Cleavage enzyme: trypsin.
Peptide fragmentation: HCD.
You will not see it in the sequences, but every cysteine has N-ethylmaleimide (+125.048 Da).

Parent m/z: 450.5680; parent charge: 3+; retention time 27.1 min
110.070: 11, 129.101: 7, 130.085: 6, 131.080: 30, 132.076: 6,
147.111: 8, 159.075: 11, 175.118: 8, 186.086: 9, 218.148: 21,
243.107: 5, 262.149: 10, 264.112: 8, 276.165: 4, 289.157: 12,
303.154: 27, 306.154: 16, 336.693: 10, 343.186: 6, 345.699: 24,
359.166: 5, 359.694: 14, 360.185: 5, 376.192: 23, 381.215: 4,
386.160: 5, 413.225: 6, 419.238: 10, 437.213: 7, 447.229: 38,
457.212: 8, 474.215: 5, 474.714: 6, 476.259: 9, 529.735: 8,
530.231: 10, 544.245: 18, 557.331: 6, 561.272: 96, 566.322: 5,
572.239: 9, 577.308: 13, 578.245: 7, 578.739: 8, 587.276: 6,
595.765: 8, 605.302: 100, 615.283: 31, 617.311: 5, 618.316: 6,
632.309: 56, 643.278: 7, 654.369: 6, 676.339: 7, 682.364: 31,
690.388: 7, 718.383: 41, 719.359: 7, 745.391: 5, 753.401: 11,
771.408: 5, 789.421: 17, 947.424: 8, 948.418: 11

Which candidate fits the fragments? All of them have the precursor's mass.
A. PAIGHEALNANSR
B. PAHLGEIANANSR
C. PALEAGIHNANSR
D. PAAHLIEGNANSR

Select B (PAHLGEIANANSR). b and y ions matched: 11 for A, 15 for B, 6 for C and 6 for D.

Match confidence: firm
Labelled peaks: 175.12 y(1) | 262.15 y(2) | 376.19 y(3) | 447.23 y(4) | 561.27 y(5) | 632.31 y(6) | 745.39 y(7) | 306.15 b(3) | 419.24 b(4) | 476.26 b(5) | 605.30 b(6) | 303.15 b(6)++ | 718.38 b(7) | 359.69 b(7)++ | 789.42 b(8) | 359.17 y(3)-NH3 | 544.25 y(5)-NH3 | 615.28 y(6)-NH3 | 771.41 b(8)-H2O | 577.31 a(6) | 690.39 a(7) | 186.09 int AN | 437.21 int HLGE | 110.07 H immonium